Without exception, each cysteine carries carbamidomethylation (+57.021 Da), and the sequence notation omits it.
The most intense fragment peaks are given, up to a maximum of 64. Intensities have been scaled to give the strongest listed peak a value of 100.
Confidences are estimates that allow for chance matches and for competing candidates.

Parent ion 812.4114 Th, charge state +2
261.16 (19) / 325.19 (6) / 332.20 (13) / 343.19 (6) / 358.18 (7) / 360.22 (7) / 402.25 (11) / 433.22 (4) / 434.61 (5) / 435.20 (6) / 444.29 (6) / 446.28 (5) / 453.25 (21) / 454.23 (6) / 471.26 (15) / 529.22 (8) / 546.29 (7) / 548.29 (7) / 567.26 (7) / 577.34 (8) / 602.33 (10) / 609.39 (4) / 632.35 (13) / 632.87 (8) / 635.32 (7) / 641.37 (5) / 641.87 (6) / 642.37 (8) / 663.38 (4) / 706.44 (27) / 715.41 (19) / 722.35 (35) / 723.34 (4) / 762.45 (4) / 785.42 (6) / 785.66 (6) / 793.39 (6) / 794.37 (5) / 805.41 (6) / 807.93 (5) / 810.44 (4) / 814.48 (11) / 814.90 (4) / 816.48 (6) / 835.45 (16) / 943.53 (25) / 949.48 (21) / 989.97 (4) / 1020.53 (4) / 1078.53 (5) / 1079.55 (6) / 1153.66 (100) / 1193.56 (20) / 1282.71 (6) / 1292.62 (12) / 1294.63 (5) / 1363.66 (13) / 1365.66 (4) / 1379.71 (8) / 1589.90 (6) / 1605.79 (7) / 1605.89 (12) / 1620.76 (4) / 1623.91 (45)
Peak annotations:
- y3 +MER, 435.20
- y4 +I, 548.29
- y5 +S, 635.32
- y6 +S, 722.35
- y7 +L, 835.45
- y8 +N, 949.48
- y9 +E, 1078.53
- y10 +D, 1193.56
- y11 +V, 1292.62
- y12 +A, 1363.66
- b2 +IF, 261.16
- b3 +A, 332.20
- b5 +VD, 546.29
Interpretation: IFAVDENLSSIMER
Estimated confidence: 99%
PTMs: none
Formula: C70H114N18O24S
Calculated mass: 1622.7974 Da
Precursor mass error: +6.7 ppm
Matched intensity: 25%
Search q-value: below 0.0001
Protein: Ubiquitin carboxyl-terminal hydrolase 15 (Usp15, Q8R5H1)
Species: Mus musculus

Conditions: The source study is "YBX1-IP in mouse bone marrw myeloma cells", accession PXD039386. The analysed material came from Mus musculus. Conditions of this sample: material: bone marrow myeloma cells; treatment: immunoprecipitation with anti-YBX1 antibody; extract: YBX1 immunoprecipitate, in-gel trypsin digest. Peptides were generated by digestion with trypsin. Recorded with CID fragmentation (instrument: Q Exactive HF).